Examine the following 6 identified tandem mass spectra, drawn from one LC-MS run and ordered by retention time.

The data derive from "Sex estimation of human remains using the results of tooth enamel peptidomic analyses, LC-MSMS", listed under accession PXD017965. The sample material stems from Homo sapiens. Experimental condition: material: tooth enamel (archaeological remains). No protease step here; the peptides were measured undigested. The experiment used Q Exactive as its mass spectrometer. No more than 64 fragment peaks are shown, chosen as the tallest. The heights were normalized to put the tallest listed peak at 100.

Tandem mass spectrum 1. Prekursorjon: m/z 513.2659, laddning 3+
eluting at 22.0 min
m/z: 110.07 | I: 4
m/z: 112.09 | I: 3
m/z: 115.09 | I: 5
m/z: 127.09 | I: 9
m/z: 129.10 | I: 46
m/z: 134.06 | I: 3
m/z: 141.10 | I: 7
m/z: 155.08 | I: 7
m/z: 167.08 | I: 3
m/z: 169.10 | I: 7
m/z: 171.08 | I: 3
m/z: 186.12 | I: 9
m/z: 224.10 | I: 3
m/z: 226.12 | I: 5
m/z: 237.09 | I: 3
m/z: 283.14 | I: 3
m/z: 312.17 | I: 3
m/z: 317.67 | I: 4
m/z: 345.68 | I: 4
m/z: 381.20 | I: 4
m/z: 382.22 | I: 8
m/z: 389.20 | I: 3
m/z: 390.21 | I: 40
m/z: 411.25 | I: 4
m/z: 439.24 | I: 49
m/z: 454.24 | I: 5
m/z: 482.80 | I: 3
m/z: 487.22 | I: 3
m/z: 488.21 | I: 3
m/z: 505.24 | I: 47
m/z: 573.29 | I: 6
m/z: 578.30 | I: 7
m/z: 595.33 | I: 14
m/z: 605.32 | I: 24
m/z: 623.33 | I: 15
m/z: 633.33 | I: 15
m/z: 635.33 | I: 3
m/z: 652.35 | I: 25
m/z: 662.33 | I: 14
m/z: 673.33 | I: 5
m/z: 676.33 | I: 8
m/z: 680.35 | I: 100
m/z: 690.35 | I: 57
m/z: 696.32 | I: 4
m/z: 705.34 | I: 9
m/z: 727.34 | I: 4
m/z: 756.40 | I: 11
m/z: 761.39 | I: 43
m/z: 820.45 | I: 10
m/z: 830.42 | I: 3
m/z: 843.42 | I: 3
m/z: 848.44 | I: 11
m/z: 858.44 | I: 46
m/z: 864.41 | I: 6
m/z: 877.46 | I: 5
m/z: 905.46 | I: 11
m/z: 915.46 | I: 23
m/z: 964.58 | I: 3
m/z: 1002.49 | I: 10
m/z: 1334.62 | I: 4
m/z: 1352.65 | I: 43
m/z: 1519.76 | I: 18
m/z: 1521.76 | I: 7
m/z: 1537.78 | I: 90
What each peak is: y4 390.21; y5 505.24; y6 633.33; y7 690.35; y7++ 345.68; y8 761.39; y8++ 381.20; y9 858.44; y10 915.46; y11 1002.49; b4 382.22; b5 439.24; b7 623.33; b7++ 312.17; b8 680.35; b9++ 389.20; b10 848.44; b11 905.46; y5-NH3 488.21; y7-NH3 673.33; b7-H2O 605.32; b10-H2O 830.42; a5 411.25; a7 595.33; a8 652.35; a10 820.45; a11 877.46; prec 1537.78; GP-CO internal 127.09; PA-CO internal 141.10; GP internal 155.08; PA internal 169.10; GK internal 186.12; GPA internal 226.12; GPAG internal 283.14; immonium R-NH3 112.09
Call: RGPAGPSGPAGKDGRTG
Confidence: 99%
Modifications: none
Calculated mass: 1536.7757 Da
Matched intensity: 76%

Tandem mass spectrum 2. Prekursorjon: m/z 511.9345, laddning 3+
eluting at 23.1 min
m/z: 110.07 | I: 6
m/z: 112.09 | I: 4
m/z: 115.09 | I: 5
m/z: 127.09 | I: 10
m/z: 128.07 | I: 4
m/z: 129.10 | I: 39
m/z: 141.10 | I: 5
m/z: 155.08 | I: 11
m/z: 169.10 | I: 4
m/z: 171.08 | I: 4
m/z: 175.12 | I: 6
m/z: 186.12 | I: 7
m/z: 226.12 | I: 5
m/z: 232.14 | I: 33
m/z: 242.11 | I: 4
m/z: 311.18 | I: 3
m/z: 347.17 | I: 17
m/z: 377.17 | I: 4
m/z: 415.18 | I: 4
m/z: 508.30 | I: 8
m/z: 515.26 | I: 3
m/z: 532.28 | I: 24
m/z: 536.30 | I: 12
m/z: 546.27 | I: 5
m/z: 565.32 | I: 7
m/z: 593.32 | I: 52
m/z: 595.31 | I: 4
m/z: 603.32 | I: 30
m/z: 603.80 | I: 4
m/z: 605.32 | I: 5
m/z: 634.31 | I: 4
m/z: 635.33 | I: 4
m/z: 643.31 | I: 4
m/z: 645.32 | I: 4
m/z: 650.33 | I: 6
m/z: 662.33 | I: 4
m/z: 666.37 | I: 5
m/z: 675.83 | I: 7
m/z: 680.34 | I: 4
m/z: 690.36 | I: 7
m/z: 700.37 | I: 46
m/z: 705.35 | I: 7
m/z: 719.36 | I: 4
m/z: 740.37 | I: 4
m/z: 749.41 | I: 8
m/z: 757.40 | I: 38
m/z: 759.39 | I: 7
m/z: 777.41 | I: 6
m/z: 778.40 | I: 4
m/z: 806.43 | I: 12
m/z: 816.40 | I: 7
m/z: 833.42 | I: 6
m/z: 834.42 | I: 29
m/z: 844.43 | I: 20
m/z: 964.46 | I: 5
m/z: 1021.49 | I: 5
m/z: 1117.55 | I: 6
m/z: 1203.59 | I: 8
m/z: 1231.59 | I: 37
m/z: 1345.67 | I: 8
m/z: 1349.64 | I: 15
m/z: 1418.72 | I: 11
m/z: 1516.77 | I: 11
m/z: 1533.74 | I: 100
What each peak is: y1 175.12; y2 232.14; y3 347.17; y5 532.28; y6 603.32; y7 700.37; y8 757.40; y9 844.43; b2 155.08; b3 311.18; b6 536.30; b7 593.32; b9 777.41; b10 834.42; b16++ 680.34; y5-NH3 515.26; y8-NH3 740.37; y14-NH3++ 603.80; b9-H2O 759.39; b10-H2O 816.40; b15-NH3++ 643.31; a2 127.09; a7 565.32; a9 749.41; a10 806.43; PA-CO internal 141.10; PA internal 169.10; GK internal 186.12; GPA internal 226.12; GPS internal 242.11; immonium R-NH3 112.09
Call: GPRGPAGPSGPAGKDGR
Confidence: 99%
Modifications: none
Calculated mass: 1532.7808 Da
Matched intensity: 54%

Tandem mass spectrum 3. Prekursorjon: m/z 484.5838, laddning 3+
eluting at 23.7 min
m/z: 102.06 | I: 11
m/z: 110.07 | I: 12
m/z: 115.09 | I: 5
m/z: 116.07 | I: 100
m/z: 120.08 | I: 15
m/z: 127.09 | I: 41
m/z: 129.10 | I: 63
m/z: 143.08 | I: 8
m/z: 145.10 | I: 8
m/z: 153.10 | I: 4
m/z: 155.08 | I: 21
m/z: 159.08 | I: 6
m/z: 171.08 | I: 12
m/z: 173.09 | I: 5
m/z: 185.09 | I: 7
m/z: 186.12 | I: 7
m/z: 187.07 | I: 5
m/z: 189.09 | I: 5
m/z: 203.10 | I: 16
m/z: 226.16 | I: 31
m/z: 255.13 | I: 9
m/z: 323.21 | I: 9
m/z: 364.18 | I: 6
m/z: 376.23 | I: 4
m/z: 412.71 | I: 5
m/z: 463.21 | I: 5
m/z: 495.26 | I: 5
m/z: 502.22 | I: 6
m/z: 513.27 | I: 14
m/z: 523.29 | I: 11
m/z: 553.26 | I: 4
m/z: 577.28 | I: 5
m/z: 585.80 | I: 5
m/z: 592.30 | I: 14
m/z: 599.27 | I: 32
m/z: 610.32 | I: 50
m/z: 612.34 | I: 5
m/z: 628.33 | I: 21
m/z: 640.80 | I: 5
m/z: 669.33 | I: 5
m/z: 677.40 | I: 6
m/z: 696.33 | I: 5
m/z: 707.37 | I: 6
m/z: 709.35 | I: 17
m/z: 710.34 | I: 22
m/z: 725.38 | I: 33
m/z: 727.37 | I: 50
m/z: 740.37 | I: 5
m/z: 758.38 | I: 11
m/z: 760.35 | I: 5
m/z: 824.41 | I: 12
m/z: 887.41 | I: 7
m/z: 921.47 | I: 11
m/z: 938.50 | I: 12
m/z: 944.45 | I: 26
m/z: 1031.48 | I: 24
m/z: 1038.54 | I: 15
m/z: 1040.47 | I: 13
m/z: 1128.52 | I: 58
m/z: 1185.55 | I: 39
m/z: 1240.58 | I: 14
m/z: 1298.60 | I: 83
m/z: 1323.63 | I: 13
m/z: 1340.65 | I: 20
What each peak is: y1 116.07; y2 203.10; y6 628.33; y7 725.38; y12 1323.63; b2 226.16; b5 612.34; b6 727.37; b6++ 364.18; b7 824.41; b7++ 412.71; b8 921.47; y2-H2O 185.09; y5-H2O 513.27; y6-H2O 610.32; y7-H2O 707.37; b6-H2O 709.35; b6-NH3 710.34; PPK internal 323.21; KEED internal 502.22; PPKAE internal 523.29; PKEED internal 599.27; PKEEDP internal 696.33; immonium E 102.06
Call: KPKEEDPPKAESP
Confidence: 98%
Modifications: none
Calculated mass: 1450.7304 Da
Matched intensity: 44%

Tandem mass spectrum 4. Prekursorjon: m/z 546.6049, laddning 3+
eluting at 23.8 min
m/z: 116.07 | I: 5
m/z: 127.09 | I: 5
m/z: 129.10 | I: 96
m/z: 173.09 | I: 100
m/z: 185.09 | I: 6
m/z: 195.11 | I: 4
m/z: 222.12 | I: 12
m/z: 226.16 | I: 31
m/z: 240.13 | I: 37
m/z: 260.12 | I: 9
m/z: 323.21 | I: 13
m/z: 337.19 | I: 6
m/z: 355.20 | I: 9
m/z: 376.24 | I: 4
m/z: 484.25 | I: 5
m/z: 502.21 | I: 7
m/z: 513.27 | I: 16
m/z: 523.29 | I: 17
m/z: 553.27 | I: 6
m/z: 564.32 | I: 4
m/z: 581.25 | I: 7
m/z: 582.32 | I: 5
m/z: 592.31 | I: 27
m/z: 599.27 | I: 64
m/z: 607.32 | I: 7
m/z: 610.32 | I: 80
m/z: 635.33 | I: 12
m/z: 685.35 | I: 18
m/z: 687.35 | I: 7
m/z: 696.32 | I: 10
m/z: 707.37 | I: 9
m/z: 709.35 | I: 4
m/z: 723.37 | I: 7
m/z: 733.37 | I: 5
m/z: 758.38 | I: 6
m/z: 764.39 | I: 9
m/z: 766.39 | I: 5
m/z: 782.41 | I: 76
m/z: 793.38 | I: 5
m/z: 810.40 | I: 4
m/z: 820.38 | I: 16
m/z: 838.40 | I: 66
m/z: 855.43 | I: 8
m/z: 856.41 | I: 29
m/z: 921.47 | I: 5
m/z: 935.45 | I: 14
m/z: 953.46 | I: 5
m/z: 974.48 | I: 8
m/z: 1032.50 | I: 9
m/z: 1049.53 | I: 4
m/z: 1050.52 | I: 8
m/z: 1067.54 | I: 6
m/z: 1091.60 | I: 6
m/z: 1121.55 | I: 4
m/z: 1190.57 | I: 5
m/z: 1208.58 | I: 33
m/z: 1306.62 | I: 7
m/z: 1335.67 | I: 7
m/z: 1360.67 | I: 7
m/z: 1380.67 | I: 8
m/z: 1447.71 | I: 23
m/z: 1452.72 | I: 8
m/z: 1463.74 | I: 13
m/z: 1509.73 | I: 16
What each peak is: y2 173.09; y3 260.12; y7 685.35; y8 782.41; y13 1380.67; b3 355.20; b7 856.41; b8 953.46; b9 1050.52; b13++ 733.37; y8-H2O 764.39; b2-H2O 240.13; b3-H2O 337.19; b6-H2O 723.37; b7-H2O 838.40; b8-H2O 935.45; b9-H2O 1032.50; b12-H2O 1360.67; b13-H2O 1447.71; SP internal 185.09; PP internal 195.11; KP internal 226.16; PPK internal 323.21; PKAES internal 513.27; PPKAE internal 523.29; PKEED internal 599.27; PPKAES internal 610.32; PKEEDP internal 696.32
Call: EKPKEEDPPKAESPG
Confidence: 99%
Modifications: none
Calculated mass: 1636.7944 Da
Matched intensity: 64%

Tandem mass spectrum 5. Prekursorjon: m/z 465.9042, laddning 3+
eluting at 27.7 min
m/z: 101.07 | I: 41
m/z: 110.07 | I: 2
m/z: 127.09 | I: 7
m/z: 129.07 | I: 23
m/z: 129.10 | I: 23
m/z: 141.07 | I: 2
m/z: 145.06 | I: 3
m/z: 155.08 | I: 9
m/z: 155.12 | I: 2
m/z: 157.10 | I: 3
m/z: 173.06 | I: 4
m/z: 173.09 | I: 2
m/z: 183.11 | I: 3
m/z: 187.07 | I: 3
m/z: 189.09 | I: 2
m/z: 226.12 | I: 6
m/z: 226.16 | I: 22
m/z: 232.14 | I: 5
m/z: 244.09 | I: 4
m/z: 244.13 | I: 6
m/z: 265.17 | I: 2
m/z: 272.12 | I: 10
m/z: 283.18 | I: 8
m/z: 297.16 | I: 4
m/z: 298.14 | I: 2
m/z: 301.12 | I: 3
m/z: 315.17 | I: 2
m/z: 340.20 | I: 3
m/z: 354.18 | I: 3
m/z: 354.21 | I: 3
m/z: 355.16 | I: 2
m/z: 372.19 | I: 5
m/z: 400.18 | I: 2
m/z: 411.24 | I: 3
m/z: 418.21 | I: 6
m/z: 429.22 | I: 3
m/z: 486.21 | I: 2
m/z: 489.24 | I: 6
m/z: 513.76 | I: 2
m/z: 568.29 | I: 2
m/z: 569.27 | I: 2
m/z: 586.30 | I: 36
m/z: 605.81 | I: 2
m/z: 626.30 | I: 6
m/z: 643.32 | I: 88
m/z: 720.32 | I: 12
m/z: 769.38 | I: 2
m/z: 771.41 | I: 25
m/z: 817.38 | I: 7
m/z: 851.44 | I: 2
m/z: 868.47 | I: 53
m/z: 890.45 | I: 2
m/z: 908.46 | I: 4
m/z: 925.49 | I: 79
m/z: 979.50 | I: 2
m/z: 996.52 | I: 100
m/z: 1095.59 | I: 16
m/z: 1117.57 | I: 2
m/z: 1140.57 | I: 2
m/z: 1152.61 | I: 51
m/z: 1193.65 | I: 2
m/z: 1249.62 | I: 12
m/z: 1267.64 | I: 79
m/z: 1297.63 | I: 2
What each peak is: y2 232.14; y4 418.21; y5 489.24; y6 586.30; y7 643.32; y8 771.41; y9 868.47; y10 925.49; y11 996.52; y12 1095.59; y13 1152.61; y14 1267.64; b2 129.07; b3 244.09; b4 301.12; b5 400.18; y9-NH3 851.44; y10-NH3 908.46; y11-NH3 979.50; y14-H2O 1249.62; a2 101.07; a5 372.19; GP-CO internal 127.09; GV-CO internal 129.10; DG-CO internal 145.06; GP internal 155.08; GV internal 157.10; DG internal 173.06; AD internal 187.07; AGP internal 226.12; PK internal 226.16; DGV internal 272.12; GPK internal 283.18; GPKG internal 340.20; AGPK internal 354.21; PAGE internal 355.16
Call: GADGVAGPKGPAGERG
Confidence: 99%
Modifications: none
Calculated mass: 1394.6902 Da
Matched intensity: 90%

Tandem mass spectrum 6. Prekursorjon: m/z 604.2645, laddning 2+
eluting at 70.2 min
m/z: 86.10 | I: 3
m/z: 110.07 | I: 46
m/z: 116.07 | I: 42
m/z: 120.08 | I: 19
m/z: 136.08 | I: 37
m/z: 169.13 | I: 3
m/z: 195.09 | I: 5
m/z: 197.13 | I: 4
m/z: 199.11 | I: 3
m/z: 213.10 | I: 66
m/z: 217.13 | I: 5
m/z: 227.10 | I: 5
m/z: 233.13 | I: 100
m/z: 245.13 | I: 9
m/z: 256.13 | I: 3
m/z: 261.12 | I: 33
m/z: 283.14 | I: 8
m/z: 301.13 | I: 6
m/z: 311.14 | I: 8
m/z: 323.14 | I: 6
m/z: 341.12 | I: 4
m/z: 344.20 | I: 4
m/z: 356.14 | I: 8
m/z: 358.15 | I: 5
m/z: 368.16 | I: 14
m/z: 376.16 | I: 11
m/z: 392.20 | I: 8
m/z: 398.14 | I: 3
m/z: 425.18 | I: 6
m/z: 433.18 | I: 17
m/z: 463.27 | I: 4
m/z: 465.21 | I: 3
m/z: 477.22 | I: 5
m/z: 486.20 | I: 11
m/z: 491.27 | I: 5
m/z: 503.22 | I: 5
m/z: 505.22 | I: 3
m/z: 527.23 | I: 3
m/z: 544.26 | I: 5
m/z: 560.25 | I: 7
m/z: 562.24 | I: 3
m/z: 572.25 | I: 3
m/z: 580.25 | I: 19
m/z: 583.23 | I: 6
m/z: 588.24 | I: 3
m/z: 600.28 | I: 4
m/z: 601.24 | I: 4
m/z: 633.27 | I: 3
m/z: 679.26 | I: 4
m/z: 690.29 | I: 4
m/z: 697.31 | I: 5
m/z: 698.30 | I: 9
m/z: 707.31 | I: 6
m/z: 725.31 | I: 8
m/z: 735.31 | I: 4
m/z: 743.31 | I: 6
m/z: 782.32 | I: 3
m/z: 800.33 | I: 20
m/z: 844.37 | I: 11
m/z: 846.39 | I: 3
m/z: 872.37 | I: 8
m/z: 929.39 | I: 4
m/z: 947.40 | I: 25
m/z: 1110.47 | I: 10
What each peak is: y2 213.10; y3 376.16; y4 433.18; y5 580.25; y6 743.31; y7 800.33; y8 947.40; y9 1110.47; b2 261.12; b4 465.21; y2-H2O 195.09; y3-H2O 358.15; a2 233.13; YF-CO internal 283.14; YH internal 301.13; YF internal 311.14; YFG internal 368.16; GYFG internal 425.18; FGYH internal 505.22; immonium H 110.07; immonium F 120.08; immonium Y 136.08
Call: PYFGYFGYHG
Confidence: 99%
Modifications: none
Calculated mass: 1206.5134 Da
Matched intensity: 65%